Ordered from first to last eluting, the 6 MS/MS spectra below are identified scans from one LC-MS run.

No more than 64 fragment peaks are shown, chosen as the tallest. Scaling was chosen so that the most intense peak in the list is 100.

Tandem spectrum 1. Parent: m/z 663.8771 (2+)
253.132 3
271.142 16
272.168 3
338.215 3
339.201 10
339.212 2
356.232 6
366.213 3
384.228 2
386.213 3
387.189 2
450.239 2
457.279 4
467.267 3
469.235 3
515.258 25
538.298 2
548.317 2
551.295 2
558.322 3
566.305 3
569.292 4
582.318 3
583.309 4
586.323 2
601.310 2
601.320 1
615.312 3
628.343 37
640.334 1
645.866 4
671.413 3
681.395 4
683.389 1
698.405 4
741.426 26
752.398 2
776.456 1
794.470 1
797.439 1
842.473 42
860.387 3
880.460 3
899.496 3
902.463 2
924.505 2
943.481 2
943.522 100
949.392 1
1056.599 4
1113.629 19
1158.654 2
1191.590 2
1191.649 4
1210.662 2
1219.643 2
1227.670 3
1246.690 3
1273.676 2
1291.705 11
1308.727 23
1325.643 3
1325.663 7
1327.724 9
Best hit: VNGITTLIENPR (confidence 99%)
Calculated mass: 1325.7303 Da
Backbone bonds with an ion: 9 of 11
Precursor neutral mass: 1325.740 Da
Fragment matches:
943.522 → y8
842.473 → y7
628.343 → y5
741.426 → y6
515.258 → y4
1113.629 → y10
271.142 → b3
356.232 → a4
569.292 → b6-NH3
681.395 → b7-H2O
1056.599 → y9
366.213 → b4-H2O
253.132 → b3-H2O
558.322 → a6
467.267 → b5-H2O
386.213 → y3
1227.670 → y11
548.317 → y10-H2O^2+
384.228 → b4
924.505 → b9-NH3
586.323 → b6

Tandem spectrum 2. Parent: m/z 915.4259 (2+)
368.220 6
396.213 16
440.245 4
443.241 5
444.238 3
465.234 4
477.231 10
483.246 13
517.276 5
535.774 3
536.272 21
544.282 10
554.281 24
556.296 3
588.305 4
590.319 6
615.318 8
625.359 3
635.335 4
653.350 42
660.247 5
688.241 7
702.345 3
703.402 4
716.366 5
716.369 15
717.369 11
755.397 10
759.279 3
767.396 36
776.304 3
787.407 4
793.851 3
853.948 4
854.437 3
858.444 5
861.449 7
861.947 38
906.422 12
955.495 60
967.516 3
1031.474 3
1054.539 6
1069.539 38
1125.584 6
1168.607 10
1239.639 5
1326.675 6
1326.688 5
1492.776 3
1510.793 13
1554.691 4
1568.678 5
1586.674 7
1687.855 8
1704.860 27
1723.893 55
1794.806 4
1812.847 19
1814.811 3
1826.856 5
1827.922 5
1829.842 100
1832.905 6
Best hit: QM[+15.9949]EGGWASTYLIDQSK (confidence 90%)
Calculated mass: 1828.8302 Da
Backbone bonds with an ion: 6 of 15
Precursor neutral mass: 1828.837 Da
Fragment matches:
1829.842 → precursor
554.281 → y10-H2O^2+
906.422 → precursor-H2O^2+
477.231 → y4
688.241 → b6-NH3
1054.539 → y9
590.319 → y5
1125.584 → y10
703.402 → y6
776.304 → b7
759.279 → b7-NH3
967.516 → y8

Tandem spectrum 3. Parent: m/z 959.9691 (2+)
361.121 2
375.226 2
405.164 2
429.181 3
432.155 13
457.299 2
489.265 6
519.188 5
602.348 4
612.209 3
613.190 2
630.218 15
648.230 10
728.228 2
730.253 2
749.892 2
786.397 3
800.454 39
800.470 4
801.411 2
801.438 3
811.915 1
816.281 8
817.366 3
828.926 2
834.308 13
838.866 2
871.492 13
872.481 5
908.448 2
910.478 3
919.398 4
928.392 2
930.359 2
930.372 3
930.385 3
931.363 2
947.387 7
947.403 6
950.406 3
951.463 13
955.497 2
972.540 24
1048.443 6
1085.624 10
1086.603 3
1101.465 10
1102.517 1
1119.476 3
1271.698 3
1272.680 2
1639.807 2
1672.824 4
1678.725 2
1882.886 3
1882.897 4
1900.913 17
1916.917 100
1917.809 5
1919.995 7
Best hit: NMDASEWLTAPTLNEVK (confidence 99%)
Calculated mass: 1917.9142 Da
Backbone bonds with an ion: 11 of 16
Precursor neutral mass: 1917.924 Da
Fragment matches:
800.454 → y7
972.540 → y9
630.218 → b6-H2O
951.463 → precursor-NH3^2+
871.492 → y8
432.155 → b4
834.308 → b7
1085.624 → y10
1101.465 → b10-H2O
648.230 → b6
947.387 → b8
489.265 → y4
1048.443 → b9
519.188 → b5
919.398 → a8
602.348 → y5
1119.476 → b10
1271.698 → y11
930.372 → b8-NH3
361.121 → b3
375.226 → y3
955.497 → y9-NH3

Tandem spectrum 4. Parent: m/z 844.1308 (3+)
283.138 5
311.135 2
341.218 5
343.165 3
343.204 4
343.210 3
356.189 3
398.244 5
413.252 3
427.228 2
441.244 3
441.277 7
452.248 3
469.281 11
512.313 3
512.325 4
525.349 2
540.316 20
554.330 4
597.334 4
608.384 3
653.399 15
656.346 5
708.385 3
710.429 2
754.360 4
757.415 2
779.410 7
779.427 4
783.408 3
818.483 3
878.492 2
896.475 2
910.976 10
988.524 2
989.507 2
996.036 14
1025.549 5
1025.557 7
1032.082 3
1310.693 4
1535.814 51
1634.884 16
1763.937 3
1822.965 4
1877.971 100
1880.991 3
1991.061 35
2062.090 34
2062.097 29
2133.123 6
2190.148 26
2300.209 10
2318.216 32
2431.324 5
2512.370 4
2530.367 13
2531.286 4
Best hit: VIQGAAIGGEVPGAWVFVAEHVPAR (confidence 99%)
Calculated mass: 2529.3492 Da
Backbone bonds with an ion: 17 of 24
Precursor neutral mass: 2529.371 Da
Fragment matches:
1877.971 → y18
1535.814 → y14
1991.061 → y19
2062.090 → y20
2318.216 → y23
2190.148 → y22
540.316 → b6
1634.884 → y15
653.399 → b7
996.036 → y19^2+
2530.367 → precursor
469.281 → b5
910.976 → y17^2+
2300.209 → y23-H2O
779.410 → y7
2133.123 → y21
341.218 → b3
2431.324 → y24
1025.549 → y9
398.244 → b4
1822.965 → b19
1310.693 → y11
343.210 → y3
452.248 → b5-NH3
343.165 → int(GGEV)
1763.937 → y16
708.385 → y6
878.492 → y8
710.429 → b8
896.475 → b10

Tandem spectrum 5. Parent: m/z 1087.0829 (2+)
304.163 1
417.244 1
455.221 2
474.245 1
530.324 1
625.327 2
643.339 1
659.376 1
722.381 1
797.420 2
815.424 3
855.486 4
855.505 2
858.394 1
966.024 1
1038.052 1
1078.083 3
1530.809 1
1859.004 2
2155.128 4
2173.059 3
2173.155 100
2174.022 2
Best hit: VGSASAGLTAFQDLPVELIER (confidence 90%)
Calculated mass: 2172.1426 Da
Backbone bonds with an ion: 8 of 20
Precursor neutral mass: 2172.151 Da
Fragment matches:
2173.155 → precursor
855.486 → y7
815.424 → b10
1078.083 → precursor-H2O^2+
797.420 → b10-H2O
625.327 → b8-H2O
1859.004 → y17
455.221 → b6-H2O
643.339 → b8
659.376 → y5
1530.809 → y13
417.244 → y3
530.324 → y4
304.163 → y2

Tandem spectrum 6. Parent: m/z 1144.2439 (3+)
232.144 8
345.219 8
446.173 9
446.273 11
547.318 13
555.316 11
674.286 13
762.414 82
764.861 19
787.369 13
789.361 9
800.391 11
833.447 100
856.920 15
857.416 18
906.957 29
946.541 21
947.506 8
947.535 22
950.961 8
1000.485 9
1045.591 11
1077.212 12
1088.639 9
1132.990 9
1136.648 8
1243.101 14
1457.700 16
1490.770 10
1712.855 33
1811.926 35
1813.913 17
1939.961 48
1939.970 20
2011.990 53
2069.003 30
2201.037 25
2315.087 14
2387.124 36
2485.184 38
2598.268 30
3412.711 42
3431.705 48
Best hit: IAPDMTDEETALVAAALVEAGMDAVIATNTTLGR (confidence 90%)
Calculated mass: 3429.7007 Da
Backbone bonds with an ion: 15 of 33
Precursor neutral mass: 3429.710 Da
Fragment matches:
833.447 → y8
762.414 → y7
2011.990 → b20
2485.184 → b25
1811.926 → b18
1712.855 → b17
2598.268 → b26
2069.003 → b21
946.541 → y9
1813.913 → y18-H2O
1457.700 → b14
2315.087 → b23
547.318 → y5
1045.591 → y10
446.273 → y4
1490.770 → y15
232.144 → y2
345.219 → y3

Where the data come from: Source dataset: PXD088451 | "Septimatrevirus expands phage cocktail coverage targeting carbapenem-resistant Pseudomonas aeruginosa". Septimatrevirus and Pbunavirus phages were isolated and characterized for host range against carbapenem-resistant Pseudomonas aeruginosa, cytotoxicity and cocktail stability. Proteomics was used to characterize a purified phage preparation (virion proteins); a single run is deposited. Protease: trypsin. Which instrument? timsTOF HT.